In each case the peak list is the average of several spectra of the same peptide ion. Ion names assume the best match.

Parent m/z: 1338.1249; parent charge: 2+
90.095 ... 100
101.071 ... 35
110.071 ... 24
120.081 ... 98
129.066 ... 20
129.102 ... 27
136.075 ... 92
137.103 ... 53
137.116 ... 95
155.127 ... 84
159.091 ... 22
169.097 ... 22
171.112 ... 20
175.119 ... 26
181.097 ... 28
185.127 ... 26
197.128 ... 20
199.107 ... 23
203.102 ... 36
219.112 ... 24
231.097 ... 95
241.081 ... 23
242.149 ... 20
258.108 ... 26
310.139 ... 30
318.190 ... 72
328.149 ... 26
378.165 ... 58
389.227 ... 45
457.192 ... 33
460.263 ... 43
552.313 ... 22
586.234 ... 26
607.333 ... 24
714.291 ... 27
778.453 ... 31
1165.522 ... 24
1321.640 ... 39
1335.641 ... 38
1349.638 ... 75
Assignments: imm. Q 101.071; imm. F 120.081; imm. Y 136.075; y1-H2O 137.116; y1 155.127; a2 203.102; b2 231.097; internal PTE-H2O 310.139; y2 318.190; internal PTE 328.149; b3 378.165; y3 389.227; internal PTEE 457.192; y4 460.263; internal PTEEE 586.234; y5 607.333; internal PTEEEQ 714.291
Call: TEFLFM[Oxidation]DRDALPTEEEQFAAYK[Label:13C(6)15N(2)] (strong, 90%)
Modified residues: oxidation on M6 and a heavy SILAC label on K22
Molecular formula: C114[13C]6H175N25[15N]2O40S
Calculated monoisotopic mass: 2674.2352 Da
Share of listed intensity explained: 56%
Source protein: Phosphoenolpyruvate-protein phosphotransferase (ptsI, P08839)
Protein's organism: Escherichia coli
Residues the ladder does not order: T1-E2, L4-Q17

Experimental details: Organism: Escherichia coli. Fragmentation type: HCD.